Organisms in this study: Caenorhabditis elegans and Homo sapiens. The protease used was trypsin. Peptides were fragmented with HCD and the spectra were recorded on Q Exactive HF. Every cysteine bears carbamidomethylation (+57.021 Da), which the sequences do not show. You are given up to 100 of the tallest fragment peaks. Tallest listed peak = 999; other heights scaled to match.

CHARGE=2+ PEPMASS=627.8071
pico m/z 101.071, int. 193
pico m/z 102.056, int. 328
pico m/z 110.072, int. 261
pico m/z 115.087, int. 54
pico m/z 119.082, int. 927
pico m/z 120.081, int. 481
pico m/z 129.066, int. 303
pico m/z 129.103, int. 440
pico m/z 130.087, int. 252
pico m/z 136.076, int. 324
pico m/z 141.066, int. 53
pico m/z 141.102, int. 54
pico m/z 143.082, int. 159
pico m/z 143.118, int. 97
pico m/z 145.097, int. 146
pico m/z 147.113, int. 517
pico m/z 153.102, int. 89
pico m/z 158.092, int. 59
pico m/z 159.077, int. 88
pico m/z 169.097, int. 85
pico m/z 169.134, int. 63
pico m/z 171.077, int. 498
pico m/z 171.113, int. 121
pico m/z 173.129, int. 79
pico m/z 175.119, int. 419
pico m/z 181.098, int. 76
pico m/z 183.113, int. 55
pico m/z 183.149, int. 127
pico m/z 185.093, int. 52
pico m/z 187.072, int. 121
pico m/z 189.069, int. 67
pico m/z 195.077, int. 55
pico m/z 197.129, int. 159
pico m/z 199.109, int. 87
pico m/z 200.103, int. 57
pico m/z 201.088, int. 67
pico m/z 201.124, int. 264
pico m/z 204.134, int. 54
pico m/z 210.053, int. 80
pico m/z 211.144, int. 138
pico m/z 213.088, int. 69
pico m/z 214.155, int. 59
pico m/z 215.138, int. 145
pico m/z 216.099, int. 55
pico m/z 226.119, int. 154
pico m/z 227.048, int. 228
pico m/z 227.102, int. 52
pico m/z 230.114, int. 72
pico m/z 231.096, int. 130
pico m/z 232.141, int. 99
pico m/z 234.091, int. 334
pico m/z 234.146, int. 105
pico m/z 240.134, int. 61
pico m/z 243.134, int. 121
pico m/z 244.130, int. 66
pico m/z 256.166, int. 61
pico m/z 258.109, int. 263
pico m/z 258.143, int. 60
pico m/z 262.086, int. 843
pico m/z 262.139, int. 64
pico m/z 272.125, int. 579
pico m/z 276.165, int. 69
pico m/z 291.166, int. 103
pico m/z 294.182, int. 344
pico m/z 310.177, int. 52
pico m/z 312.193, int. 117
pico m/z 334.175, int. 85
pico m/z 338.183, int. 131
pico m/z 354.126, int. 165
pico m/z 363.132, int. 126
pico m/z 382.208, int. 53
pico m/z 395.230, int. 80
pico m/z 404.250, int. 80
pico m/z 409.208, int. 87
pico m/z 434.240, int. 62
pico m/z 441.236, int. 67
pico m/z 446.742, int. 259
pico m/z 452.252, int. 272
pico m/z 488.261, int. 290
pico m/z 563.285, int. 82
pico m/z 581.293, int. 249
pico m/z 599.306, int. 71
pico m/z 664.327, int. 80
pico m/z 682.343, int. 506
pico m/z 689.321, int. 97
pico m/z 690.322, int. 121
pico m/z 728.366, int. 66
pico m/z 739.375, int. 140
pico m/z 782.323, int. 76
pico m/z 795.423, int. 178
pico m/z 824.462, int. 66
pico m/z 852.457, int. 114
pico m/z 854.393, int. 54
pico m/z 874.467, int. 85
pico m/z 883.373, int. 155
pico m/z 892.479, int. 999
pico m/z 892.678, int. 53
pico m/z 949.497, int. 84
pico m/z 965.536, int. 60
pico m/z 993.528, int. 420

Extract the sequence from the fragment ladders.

For the precursor at m/z 627.8071 in charge state 2+, the neutral mass is 1253.600 Da.

In the y series, reading runs from the C-terminus and begins at water plus a proton (19.018):
y1 147.113: +128.095 = K
y2 294.182: +147.069 = F
y3 395.230: +101.048 = T
y4 452.252: +57.022 = G
y5 581.293: +129.041 = E
y6 682.343: +101.050 = T
y7 795.423: +113.080 = L/I
y8 892.479: +97.056 = P
y9 993.528: +101.049 = T
What is left from the last y ion to MH+: 261.08 = maybe C(+57.02) + T, or M(+15.99) + N; order not shown

b ladder, starting at 1.007 for a proton, read from the N-terminus:
b2 262.086: +261.079 = maybe C(+57.02) + T, or M(+15.99) + N; order not shown
b3 363.132: +101.046 = T

Sequence with mass gaps: [261.079 Da]TPLTEGTFK. Any L could be I.

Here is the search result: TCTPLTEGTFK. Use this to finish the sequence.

- TC[Carbamidomethyl]: calculated 261.078, observed 261.079
Peptide mass: 1253.596 Da (calculated).

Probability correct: 0.99
Peak identities: 102.056 (imm E), 120.081 (imm F), 129.103 (y1-H2O), 130.087 (y1-NH3), 147.113 (y1), 234.091 (a2), 262.086 (b2), 294.182 (y2), 312.193 (int TPL), 363.132 (b3), 395.230 (y3), 434.240 (y4-H2O), 441.236 (int PLTE), 446.742 (y8^2), 452.252 (y4), 488.261 (y9-H2O^2), 563.285 (y5-H2O), 581.293 (y5), 599.306 (int PLTEGT), 664.327 (y6-H2O), 682.343 (y6), 795.423 (y7), 874.467 (y8-H2O), 892.479 (y8), 993.528 (y9)